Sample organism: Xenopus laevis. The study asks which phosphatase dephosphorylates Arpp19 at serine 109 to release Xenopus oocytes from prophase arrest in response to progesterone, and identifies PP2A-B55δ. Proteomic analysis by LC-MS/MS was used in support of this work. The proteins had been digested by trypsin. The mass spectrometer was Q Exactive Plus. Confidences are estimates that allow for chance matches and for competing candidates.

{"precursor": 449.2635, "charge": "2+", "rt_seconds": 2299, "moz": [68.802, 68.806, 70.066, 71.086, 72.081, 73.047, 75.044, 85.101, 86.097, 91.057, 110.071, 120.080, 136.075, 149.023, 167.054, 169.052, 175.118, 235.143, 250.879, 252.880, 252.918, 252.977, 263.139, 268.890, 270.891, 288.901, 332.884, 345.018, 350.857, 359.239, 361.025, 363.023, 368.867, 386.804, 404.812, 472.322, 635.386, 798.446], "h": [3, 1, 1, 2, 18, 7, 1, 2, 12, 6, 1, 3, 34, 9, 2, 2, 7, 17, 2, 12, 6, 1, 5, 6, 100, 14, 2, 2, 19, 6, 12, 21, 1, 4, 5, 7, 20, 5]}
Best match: VYYIAIR, probability 99%
Modified residues: none
Chemical formula: C44H68N10O10
Theoretical neutral mass: 896.5120 Da
Explained intensity: 34%
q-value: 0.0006
Protein: Ceruloplasmin (cp.L, A0A1L8GB09)
Location: 23-29
Species: Xenopus laevis
Neutral mass: 896.512 Da
Fragment matches: 175.118 = y1+ | 359.239 = y3+ | 472.322 = y4+ | 635.386 = y5+ | 798.446 = y6+ | 263.139 = b2+ | 235.143 = a2+ | 72.081 = imm. V | 86.097 = imm. L/I | 136.075 = imm. Y